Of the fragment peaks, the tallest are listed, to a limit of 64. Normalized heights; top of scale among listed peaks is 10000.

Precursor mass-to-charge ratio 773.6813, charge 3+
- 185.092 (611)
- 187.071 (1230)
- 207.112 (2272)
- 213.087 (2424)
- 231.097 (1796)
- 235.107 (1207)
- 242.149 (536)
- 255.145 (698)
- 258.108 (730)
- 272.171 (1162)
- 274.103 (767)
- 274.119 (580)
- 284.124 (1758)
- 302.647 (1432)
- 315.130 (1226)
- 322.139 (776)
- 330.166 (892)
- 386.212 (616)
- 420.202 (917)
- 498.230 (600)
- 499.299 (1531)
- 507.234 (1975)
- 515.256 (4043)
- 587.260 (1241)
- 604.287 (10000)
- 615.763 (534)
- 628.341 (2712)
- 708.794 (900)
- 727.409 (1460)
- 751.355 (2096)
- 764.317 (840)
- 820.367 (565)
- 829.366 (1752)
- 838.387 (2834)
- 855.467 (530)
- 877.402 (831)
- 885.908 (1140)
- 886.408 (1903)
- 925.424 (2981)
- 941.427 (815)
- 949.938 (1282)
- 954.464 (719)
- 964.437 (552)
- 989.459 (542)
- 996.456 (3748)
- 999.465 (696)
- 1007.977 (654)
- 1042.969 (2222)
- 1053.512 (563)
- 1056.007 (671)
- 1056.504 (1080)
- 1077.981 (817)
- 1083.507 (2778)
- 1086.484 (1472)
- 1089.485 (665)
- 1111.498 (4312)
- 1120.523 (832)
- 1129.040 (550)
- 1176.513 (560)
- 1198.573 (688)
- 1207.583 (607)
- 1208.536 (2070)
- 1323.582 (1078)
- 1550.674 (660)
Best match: FSGEQLIQGEPDASSFPSGGMR + a sodium ion in place of a proton (+21.982 Da) (site open) (0.90)
Protein: Glutamine synthetase (glnA, Q8KCK4) | Residues: 100-121
Identified fragments: y6 (604.287) | b10 (1111.498) | y10 (996.456) | y9 (925.424) | y8 (838.387) | a10 (1083.507) | internal-PD (213.087) | a2 (207.112) | y20++ (1042.969) | y7 (751.355) | y5 (507.234) | y17++ 13C (886.408) | internal-PDA (284.124) | y16++ (829.366) | y21++ (1086.484) | y6++ (302.647) | y18++ (949.938) | y6-NH3 (587.260) | internal-GE (187.071) | internal-GEQ (315.130) | b2 (235.107) | y17++ (885.908) | b12 (1323.582) | y4 (420.202) | y14++ (708.794) | y15-NH3++ (764.317) | y17-NH3++ (877.402) | y21-NH3++ (1077.981) | y18-NH3++ (941.427) | internal-SSF (322.139) | internal-SGE (274.103) | internal-EQ (258.108) | b15-H2O (1550.674) | internal-PS (185.092) | b3-H2O (274.119) | internal-QL (242.149)

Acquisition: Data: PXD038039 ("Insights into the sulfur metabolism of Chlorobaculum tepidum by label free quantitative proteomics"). Sample organism: Chlorobaculum tepidum TLS. Label-free proteomics of the green sulfur bacterium Chlorobaculum tepidum at different metabolic states: sulfur production (10 h), start (20 h) and end (40 h) of sulfur consumption after incubation. Whole cell lysates and purified extracellular sulfur globules were analysed. Digested with trypsin. Acquired with HCD fragmentation.